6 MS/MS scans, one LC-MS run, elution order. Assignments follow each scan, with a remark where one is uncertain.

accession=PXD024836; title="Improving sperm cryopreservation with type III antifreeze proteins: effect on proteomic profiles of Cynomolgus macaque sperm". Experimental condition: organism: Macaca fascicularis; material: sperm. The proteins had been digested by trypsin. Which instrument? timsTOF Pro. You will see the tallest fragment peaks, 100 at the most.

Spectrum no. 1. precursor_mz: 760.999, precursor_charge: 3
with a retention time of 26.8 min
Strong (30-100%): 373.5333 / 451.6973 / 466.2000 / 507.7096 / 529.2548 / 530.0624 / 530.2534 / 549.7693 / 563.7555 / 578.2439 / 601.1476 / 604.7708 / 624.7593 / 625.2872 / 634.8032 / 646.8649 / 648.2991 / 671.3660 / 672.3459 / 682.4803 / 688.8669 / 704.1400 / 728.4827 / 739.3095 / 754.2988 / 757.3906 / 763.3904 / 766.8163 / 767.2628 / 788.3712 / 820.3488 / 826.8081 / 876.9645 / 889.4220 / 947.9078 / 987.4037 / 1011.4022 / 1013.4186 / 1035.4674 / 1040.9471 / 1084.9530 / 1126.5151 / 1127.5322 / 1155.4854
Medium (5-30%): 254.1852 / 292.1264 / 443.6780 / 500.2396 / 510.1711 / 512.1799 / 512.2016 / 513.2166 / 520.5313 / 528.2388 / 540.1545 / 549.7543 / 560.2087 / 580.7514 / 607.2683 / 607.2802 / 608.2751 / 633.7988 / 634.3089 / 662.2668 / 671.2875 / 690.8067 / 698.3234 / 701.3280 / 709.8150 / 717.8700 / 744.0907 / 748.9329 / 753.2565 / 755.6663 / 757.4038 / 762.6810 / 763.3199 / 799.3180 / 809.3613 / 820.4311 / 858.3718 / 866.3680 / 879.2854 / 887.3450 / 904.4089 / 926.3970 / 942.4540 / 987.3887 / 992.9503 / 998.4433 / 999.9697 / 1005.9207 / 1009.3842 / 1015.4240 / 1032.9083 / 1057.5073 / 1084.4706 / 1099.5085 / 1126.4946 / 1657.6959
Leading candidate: ISASEHPEFQPATSS[Phospho]NEEIK
Reliability: 0.80
Not ruled out: none
Explained peaks:
- y7²⁺, 443.68
- y10-H3PO4²⁺, 529.25
- b10²⁺, 563.76
- y10²⁺, 578.24
- b6-H2O, 607.28
- b6, 625.29
- b13²⁺, 698.32
- y6-H3PO4, 701.33
- y7-H3PO4, 788.37
- y6, 799.32
- y14-NH3²⁺, 820.35
- y8-H3PO4, 889.42
- y8, 987.40
- b9, 998.44
- b18²⁺, 1011.40
- y19-H3PO4²⁺, 1035.47
- y18²⁺, 1040.95
- y10-H3PO4, 1057.51
- y19²⁺, 1084.47
- b10, 1126.52
- y10, 1155.49

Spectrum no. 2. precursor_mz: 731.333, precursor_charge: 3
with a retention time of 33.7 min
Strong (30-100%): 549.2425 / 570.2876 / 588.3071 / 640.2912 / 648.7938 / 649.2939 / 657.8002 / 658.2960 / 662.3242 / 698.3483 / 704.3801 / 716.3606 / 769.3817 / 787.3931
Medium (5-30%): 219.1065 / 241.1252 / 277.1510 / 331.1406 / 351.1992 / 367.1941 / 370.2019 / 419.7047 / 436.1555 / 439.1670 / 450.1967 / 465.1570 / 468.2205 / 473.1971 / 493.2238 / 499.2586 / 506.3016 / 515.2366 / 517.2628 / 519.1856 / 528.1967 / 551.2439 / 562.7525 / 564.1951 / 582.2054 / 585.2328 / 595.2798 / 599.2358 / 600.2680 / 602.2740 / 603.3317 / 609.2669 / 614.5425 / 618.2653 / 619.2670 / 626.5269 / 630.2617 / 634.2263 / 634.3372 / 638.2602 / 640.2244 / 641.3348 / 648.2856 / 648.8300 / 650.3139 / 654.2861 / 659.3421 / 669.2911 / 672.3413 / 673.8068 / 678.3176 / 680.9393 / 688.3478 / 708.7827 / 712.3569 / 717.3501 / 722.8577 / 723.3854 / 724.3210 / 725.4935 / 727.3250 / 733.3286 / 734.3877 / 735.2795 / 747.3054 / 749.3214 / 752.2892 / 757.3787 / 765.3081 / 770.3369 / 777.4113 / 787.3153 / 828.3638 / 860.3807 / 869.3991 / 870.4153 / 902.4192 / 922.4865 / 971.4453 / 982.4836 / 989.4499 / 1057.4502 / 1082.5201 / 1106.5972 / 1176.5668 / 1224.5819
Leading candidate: IGC[Carbamidomethyl]FALSEPGNGSDAGAAST[Dehydrated]TAR
Reliability: 0.35
Not ruled out: IGC[Carbamidomethyl]FALSEPGNGSDAGAASTT[Dehydrated]AR 0.35; IGC[Carbamidomethyl]FALSEPGNGSDAGAAS[Dehydrated]TTAR 0.20
The peaks do not settle the modification site.
Explained peaks, taking the likeliest candidate:
- b3, 331.14
- y5-H2O, 499.26
- y12-NH3²⁺, 515.24
- y5, 517.26
- int. PGNGSD, 528.20
- b5, 549.24
- y6-H2O, 570.29
- y6, 588.31
- y14-H2O²⁺, 600.27
- y14²⁺, 609.27
- y7-H2O, 641.33
- y15-H2O²⁺, 648.79
- y15-NH3²⁺, 649.29
- y15²⁺, 657.80
- y15²⁺ iso1, 658.30
- y7, 659.34
- b6, 662.32
- y8-H2O, 698.35
- y8, 716.36
- y9-H2O, 769.38
- y9, 787.39
- b8-H2O, 860.38
- y10, 902.42
- y11-H2O, 971.45
- y11, 989.45

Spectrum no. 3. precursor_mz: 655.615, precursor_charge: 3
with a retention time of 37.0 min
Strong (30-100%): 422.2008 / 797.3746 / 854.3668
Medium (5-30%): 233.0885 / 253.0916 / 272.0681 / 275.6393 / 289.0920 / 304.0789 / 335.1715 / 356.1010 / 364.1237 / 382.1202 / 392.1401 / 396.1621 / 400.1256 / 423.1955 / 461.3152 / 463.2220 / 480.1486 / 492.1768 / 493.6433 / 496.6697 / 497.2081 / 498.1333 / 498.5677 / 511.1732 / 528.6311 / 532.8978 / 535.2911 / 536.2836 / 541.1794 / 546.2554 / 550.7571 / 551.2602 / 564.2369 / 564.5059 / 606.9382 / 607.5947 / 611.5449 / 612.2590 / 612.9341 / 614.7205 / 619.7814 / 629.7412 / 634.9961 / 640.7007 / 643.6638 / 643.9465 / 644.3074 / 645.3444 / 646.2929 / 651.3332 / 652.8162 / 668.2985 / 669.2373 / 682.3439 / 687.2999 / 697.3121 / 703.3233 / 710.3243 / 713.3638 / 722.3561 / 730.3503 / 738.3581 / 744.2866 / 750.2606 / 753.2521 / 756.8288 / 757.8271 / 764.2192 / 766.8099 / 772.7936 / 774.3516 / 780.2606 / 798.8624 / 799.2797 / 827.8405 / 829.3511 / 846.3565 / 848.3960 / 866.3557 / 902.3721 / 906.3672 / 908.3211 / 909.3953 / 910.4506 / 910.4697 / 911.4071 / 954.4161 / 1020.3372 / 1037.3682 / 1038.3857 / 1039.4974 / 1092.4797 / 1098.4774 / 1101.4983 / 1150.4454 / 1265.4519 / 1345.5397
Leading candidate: EQC[Carbamidomethyl]QDHQELDFISGMK
Reliability: 0.99
Not ruled out: none
Monoisotopic mass: 1963.8404 Da
Bonds covered: 11 of 15
Explained peaks:
- y3, 335.17
- b3-H2O, 400.13
- y4, 422.20
- y5, 535.29
- int. C[Carbamidomethyl]QDH, 541.18
- y11-NH3²⁺, 644.31
- y11²⁺, 652.82
- y6, 682.34
- y12²⁺, 710.32
- y13²⁺, 774.35
- b6-H2O, 780.26
- y7, 797.37
- y14²⁺, 854.37
- b7-H2O, 908.32
- y15-H2O²⁺, 909.40
- y8, 910.47
- b8-H2O, 1037.37
- y9, 1039.50
- b9-H2O, 1150.45
- b10-H2O, 1265.45

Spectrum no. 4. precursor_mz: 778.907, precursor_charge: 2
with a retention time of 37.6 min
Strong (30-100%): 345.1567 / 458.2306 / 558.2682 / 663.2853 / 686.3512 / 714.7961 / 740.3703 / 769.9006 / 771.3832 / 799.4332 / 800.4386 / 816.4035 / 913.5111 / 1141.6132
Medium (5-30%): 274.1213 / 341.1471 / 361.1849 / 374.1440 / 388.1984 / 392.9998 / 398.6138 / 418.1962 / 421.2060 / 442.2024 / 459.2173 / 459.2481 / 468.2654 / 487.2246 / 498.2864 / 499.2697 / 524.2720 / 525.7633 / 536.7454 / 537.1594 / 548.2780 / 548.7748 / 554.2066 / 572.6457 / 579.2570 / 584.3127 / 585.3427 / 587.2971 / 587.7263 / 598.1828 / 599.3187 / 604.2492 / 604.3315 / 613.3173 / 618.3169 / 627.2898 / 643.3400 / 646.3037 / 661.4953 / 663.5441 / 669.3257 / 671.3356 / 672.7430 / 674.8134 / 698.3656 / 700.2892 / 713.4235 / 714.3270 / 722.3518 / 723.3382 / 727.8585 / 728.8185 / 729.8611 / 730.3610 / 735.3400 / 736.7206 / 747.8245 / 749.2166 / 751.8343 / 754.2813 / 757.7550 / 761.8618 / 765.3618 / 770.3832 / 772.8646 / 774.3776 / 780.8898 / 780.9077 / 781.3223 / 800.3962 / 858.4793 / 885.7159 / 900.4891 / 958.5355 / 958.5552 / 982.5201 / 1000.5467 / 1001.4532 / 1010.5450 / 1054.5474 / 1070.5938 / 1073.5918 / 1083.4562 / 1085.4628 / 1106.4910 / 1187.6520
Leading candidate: LC[Carbamidomethyl]AAAASILGK[Carbamyl]PADR
Reliability: 0.90
Not ruled out: none
Monoisotopic mass: 1555.8141 Da
Bonds covered: 10 of 14
Explained peaks:
- b2, 274.12
- b3, 345.16
- y3, 361.18
- int. C[Carbamidomethyl]AAA, 374.14
- y4, 458.23
- b5, 487.22
- b6, 558.27
- b7-H2O, 627.29
- y6-NH3, 669.33
- y6, 686.35
- y14²⁺, 722.35
- b8-H2O, 740.37
- parent-H2O²⁺, 769.90
- parent-NH3²⁺, 770.38
- y7, 799.43
- y9-NH3, 982.52
- y10, 1070.59
- y11, 1141.61

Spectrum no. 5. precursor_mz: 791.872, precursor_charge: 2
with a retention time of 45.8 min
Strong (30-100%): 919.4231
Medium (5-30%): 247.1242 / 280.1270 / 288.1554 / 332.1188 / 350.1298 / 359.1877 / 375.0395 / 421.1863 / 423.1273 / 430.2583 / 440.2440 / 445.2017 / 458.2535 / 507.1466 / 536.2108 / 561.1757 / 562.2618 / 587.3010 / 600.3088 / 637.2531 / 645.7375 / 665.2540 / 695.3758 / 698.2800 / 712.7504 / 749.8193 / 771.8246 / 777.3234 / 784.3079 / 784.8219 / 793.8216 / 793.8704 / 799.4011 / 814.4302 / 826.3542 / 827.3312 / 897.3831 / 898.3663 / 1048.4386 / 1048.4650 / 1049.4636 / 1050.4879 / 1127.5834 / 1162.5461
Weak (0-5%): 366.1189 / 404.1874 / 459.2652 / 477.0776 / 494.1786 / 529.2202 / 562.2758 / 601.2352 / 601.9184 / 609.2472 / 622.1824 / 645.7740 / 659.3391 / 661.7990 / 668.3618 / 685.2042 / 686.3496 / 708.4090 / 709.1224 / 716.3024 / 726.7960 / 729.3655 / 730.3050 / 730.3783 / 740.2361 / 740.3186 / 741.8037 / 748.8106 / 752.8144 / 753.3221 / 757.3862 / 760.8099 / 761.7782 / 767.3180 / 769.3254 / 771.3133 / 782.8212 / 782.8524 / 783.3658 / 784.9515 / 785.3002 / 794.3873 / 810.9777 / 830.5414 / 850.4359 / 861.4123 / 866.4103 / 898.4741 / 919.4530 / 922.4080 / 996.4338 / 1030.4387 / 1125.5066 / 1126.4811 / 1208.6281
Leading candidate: TSVAVEVAGAPS[Phospho]WTK
Reliability: 0.60
Not ruled out: TSVAVEVAGAPSWT[Phospho]K 0.30
The peaks do not settle the modification site.
Explained peaks, taking the likeliest candidate:
- b3, 288.16
- b4, 359.19
- b5-H2O, 440.24
- b5, 458.25
- b6, 587.30
- y5-H3PO4, 600.31
- y4, 601.24
- b7-H2O, 668.36
- y5, 698.28
- y6, 769.33
- parent-NH3²⁺, 783.37
- y8-H3PO4, 799.40
- b9, 814.43
- y7, 826.35
- y8, 897.38
- y9-H3PO4, 898.47
- y10, 1125.51

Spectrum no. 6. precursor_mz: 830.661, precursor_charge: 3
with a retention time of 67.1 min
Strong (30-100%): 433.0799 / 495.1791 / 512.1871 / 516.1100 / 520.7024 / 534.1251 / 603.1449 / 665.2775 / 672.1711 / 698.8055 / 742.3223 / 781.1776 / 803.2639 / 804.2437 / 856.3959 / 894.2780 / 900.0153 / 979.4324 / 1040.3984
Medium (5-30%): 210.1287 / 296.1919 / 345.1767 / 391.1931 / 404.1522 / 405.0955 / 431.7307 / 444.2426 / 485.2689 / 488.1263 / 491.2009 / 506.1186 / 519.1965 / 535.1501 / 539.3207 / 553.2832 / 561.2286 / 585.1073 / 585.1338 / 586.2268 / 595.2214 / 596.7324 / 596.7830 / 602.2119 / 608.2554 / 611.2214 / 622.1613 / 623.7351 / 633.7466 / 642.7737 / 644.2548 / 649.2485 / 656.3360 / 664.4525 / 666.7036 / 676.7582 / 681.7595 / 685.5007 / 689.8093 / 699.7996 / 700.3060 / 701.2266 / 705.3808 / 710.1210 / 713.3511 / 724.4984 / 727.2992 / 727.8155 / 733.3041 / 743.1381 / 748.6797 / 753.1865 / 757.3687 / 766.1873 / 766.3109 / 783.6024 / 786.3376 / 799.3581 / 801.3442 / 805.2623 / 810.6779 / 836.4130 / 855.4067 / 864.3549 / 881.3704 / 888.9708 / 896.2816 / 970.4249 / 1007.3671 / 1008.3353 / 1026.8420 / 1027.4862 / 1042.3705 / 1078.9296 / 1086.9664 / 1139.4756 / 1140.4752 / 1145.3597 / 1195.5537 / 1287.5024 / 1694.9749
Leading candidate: C[Pyro-carbamidomethyl]C[Carbamidomethyl]ETSC[Carbamidomethyl]ILSLGSVC[Carbamidomethyl]NTGLC[Carbamidomethyl]C[Carbamidomethyl]R
Reliability: 0.75
Not ruled out: none
Explained peaks:
- int. SLGS, 345.18
- a3, 405.10
- b3, 433.08
- y3, 495.18
- y8-NH3²⁺, 512.19
- b4-H2O, 516.11
- y8²⁺, 520.70
- b4, 534.13
- y9-H2O²⁺, 561.23
- b5-H2O, 603.14
- y4, 608.26
- y11-NH3²⁺, 633.75
- y5, 665.28
- y12-H2O²⁺, 689.81
- y12²⁺, 698.81
- y13-H2O²⁺, 733.30
- y13²⁺, 742.32
- b6, 781.18
- y15²⁺, 855.41
- b7, 894.28
- y17-NH3²⁺, 970.42
- b8, 1007.37
- y8, 1040.40
- y9, 1139.48
- y9 iso1, 1140.48